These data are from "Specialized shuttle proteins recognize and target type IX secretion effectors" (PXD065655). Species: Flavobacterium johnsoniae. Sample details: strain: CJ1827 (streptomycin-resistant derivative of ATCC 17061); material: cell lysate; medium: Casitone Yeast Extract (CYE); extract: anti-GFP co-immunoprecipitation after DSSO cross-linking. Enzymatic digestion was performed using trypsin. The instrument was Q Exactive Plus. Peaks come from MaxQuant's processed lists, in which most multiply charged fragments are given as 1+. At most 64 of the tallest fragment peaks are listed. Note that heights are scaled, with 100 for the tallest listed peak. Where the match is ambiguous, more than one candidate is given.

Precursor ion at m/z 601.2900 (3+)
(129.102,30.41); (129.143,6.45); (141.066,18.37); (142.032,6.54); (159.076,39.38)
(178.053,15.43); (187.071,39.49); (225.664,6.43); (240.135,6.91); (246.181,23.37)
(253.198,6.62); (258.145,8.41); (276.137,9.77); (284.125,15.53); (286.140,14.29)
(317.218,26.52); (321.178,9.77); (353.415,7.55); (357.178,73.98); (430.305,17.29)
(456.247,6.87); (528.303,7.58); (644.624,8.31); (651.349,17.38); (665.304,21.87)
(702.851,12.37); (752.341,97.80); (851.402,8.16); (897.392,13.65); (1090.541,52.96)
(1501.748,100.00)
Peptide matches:
1. GENPGEKPAAVSSAE[+57.0215]SSK [40%]
2. something else [60%]
Observed mass: 1800.848 Da
What each peak is: 321.178 = y3, 665.304 = y6, 752.341 = y7, 851.402 = y8, 1090.541 = y11, 702.851 = y14 2+, 1501.748 = y15, 187.071 = b2, 129.102 = y1-H2O, 159.076 = a2, 240.135 = internal-PAA, 258.145 = internal-EK, 284.125 = internal-PGE